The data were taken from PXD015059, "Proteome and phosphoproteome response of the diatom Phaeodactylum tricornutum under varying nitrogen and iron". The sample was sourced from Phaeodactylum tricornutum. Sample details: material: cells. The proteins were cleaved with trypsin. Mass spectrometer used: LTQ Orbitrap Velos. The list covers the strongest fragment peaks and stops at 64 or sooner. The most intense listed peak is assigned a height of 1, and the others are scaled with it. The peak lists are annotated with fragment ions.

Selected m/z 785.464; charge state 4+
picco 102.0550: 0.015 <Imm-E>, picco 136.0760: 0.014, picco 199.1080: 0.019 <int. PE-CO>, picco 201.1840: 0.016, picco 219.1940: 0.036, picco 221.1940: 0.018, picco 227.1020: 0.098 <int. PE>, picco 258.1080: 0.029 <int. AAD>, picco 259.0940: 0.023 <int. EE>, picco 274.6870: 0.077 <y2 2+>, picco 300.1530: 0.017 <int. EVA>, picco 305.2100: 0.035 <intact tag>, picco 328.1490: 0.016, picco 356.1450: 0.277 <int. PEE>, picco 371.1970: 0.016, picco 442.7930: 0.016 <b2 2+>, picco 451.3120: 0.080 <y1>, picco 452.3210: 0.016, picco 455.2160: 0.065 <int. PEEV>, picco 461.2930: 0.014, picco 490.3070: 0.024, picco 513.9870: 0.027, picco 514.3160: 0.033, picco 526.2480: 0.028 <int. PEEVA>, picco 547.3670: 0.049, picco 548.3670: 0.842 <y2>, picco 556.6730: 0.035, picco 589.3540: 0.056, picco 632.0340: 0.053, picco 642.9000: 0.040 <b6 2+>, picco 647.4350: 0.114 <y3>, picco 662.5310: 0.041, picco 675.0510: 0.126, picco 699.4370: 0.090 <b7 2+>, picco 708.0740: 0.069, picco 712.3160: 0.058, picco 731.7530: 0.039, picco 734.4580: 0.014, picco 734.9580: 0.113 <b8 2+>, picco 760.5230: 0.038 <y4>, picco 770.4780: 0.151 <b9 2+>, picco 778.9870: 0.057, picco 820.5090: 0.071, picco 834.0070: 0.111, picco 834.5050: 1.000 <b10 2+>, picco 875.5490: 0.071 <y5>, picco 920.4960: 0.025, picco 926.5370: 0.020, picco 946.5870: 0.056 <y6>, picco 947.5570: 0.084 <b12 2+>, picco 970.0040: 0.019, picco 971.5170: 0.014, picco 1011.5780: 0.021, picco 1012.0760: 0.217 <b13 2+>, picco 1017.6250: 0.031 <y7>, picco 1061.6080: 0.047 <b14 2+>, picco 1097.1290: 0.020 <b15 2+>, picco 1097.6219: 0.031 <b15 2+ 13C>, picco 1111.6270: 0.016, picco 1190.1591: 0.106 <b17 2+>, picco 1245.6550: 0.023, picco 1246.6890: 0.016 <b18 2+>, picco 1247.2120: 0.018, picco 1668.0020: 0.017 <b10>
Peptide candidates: {"[+304.2054]-K[+304.2054]FPFGVLAAQPEEVAADLVPK[+304.2054]": "very high"}
Modified residues: an iTRAQ 8-plex tag on the N-terminus, an iTRAQ 8-plex tag on K1 and an iTRAQ 8-plex tag on K21; Chemical formula: C126[13C]21H236N33[15N]3O38; Theoretical neutral mass: 3137.8257 Da; Share of listed intensity explained: 77%; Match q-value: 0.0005; Measured neutral mass: 3137.827 Da